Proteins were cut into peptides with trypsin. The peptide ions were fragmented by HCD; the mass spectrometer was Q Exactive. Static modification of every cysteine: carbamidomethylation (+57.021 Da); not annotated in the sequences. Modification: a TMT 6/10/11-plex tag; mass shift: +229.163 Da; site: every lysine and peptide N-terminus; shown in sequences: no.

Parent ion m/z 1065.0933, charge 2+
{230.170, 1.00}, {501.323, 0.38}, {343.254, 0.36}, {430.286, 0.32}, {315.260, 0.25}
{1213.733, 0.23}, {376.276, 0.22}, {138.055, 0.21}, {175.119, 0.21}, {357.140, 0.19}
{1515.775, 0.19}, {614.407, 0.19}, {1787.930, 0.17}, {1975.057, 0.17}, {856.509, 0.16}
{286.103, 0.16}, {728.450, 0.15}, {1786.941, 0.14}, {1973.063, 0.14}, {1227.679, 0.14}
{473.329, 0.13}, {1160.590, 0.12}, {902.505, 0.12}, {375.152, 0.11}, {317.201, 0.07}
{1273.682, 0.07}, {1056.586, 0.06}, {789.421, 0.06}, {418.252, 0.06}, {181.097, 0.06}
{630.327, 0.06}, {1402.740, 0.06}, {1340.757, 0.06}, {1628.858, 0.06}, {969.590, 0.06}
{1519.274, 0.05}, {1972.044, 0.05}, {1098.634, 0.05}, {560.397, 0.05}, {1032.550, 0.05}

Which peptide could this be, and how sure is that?
ISAINQLEEIQSQLASR
Certainty: 0.99

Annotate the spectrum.
175.119  y1
230.170  whole tag
315.260  a1
343.254  b1
430.286  b2
473.329  a3
501.323  b3
614.407  b4
728.450  b5
789.421  y7
856.509  b6
902.505  y8
969.590  b7
1056.586  prec-NH3++
1098.634  b8
1160.590  y10
1227.679  b9
1273.682  y11
1340.757  b10
1515.775  y13
1628.858  y14
1786.941  y16
1787.930  y16 isotope

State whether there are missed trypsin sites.
Count: 0.